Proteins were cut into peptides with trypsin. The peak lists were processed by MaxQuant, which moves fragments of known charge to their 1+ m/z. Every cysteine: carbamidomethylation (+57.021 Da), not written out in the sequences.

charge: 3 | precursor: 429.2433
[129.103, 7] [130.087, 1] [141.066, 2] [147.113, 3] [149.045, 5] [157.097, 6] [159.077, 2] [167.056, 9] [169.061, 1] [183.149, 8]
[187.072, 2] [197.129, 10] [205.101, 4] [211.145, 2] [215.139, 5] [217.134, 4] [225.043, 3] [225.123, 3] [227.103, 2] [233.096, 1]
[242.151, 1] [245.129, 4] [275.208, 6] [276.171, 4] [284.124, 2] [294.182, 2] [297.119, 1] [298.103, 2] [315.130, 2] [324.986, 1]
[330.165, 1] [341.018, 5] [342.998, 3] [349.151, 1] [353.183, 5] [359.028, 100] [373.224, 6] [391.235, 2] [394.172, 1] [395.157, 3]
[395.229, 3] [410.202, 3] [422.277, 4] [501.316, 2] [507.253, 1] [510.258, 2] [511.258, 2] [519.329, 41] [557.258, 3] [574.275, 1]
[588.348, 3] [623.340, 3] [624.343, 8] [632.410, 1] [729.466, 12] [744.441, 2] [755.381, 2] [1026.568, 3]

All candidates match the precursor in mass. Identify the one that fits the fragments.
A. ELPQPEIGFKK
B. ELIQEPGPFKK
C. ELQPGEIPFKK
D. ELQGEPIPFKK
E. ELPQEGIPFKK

Answer: D (ELQGEPIPFKK). How many b and y ions match? 3 for A, 4 for B, 5 for C, 7 for D and 5 for E.

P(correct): 99%
Fragment annotation: 129.103 [y1-18]; 130.087 [y1-17]; 147.113 [y1]; 215.139 [a2]; 225.123 [b2-18]; 275.208 [y2]; 284.124 [internal-GEP]; 297.119 [internal-QGE-18]; 315.130 [internal-QGE]; 353.183 [b3-18]; 373.224 [internal-PFK]; 410.202 [b4-18]; 422.277 [y3]; 501.316 [y4-18]; 519.329 [y4]; 557.258 [b5]; 632.410 [y5]; 729.466 [y6]; 1026.568 [y9-17]